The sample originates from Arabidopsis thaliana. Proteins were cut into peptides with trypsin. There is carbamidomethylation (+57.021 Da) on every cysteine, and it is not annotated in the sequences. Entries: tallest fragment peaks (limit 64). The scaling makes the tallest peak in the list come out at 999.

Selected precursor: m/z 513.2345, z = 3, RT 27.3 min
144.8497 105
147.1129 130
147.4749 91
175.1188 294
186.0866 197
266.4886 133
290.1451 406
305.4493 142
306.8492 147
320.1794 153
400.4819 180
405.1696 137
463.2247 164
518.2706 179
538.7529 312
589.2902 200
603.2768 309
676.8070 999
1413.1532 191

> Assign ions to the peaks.
y1 +R at 175.1188 | y2 +D at 290.1451 | y3 +D at 405.1696 | y5 +AL at 589.2902 | y9++ at 538.7529 | y10++ +E at 603.2768 | y11++ +F at 676.8070 | b2 +AN at 186.0866

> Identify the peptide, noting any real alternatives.
ANFESREDALDDR
Chance of being right: 0.99

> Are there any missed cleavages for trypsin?
1 (after R6).

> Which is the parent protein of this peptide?
(thale cress) hypothetical protein (AT9943_LOCUS7684, A0A7G2E904), residues 95 to 107 (shared; other genes: 1).

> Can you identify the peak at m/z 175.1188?
m/z 175.1188, ion y1, the last residue (R), charge 1+.

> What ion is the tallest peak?
The signal at m/z 676.8070 is annotated y11++: the last 11 residues (FESREDALDDR), charge 2+.